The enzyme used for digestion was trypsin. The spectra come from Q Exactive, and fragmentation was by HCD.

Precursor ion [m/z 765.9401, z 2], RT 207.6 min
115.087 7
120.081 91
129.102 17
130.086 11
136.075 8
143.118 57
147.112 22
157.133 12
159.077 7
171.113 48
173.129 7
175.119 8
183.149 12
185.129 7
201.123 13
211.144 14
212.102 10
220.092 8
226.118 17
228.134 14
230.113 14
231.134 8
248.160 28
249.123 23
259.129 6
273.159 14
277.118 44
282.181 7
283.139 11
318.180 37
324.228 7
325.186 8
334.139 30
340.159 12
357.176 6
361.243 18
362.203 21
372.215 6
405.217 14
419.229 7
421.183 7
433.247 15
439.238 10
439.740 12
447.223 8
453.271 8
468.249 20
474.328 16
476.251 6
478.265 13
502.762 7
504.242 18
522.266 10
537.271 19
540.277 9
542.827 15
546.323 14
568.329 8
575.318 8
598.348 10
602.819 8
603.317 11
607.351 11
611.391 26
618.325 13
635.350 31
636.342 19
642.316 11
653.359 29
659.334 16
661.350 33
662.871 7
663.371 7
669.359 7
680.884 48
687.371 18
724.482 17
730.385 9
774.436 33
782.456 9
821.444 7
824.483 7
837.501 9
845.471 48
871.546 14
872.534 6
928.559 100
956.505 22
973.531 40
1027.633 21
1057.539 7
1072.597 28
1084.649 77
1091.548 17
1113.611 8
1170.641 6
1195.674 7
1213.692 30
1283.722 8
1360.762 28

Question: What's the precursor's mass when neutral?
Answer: Evaluating 2 × (m/z − 1.00728) gives 1529.866 Da.

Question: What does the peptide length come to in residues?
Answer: 14 amino acid residues.

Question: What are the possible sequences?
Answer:
1) AVFEGVGFIHLLTK: confident, 99%

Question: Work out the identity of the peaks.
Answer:
120.081 → F immonium
129.102 → y1-H2O
130.086 → y1-NH3
143.118 → a2
147.112 → y1
171.113 → b2
231.134 → y2-NH3
248.160 → y2
249.123 → internal FE-CO
277.118 → internal FE
318.180 → b3
334.139 → internal FEG
361.243 → y3
419.229 → a4
447.223 → b4
474.328 → y4
476.251 → a5
504.242 → b5
542.827 → y10(2+)
575.318 → a6
598.348 → y11-H2O(2+)
603.317 → b6
607.351 → y11(2+)
611.391 → y5
642.316 → b7-H2O
680.884 → y12(2+)
871.546 → y7
928.559 → y8
1027.633 → y9
1057.539 → b10
1084.649 → y10
1170.641 → b11
1195.674 → y11-H2O
1213.692 → y11
1283.722 → b12
1360.762 → y12
Probable second peptide in the scan: NPGAVTLPQGSSLVQAIDLAGGTK, charge 3, m/z 765.41; its peaks: b2 212.102, b4 340.159, y4 362.203, b6 540.277, y6 546.323, b7 653.359, y7 661.350, y8 774.436, y9 845.471, y10 973.531, y11 1072.597